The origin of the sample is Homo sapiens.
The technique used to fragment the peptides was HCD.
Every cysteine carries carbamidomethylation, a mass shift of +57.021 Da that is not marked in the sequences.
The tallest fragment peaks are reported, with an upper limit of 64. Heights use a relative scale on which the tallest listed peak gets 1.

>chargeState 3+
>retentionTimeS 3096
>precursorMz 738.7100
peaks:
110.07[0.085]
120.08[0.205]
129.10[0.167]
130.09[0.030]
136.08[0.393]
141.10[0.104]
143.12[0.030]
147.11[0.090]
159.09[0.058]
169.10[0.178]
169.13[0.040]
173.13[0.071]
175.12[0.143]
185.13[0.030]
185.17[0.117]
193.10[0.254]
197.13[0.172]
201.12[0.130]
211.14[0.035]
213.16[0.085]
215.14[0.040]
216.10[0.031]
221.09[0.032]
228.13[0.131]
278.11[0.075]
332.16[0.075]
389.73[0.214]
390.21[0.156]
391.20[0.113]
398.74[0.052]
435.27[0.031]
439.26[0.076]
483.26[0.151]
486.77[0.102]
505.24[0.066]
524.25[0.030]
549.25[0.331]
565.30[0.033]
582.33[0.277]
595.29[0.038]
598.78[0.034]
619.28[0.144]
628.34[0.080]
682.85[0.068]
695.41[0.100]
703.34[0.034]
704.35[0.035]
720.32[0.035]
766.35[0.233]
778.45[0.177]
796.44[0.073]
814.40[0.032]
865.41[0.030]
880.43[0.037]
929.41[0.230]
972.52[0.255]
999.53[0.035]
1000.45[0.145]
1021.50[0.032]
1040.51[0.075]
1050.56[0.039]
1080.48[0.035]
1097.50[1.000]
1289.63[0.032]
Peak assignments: y1 175.12, y3 390.21, y4 505.24, y5 619.28, y6 766.35, y7 929.41, y8 1000.45, y9 1097.50, y9 2+ 549.25, y10 2+ 598.78, y9-NH3 1080.48, internal PA-CO 141.10, internal PA 169.10, internal PV-CO 169.13, internal TV-CO 173.13, internal VI-CO 185.17, internal PV 197.13, internal TV 201.12, internal VI 213.16, internal IT 215.14, internal SQ 216.10, internal PAY 332.16, imm(H) 110.07, imm(F) 120.08, imm(Y) 136.08
Assignment: (+43.01)-QPVKHAVITVPAYFNDSQR picked at isotope +1 - moderate, 65% or (+43.01)-Q(+0.98)PVKHAVITVPAYFNDSQR - very weak, 25%
Protein's organism: Homo sapiens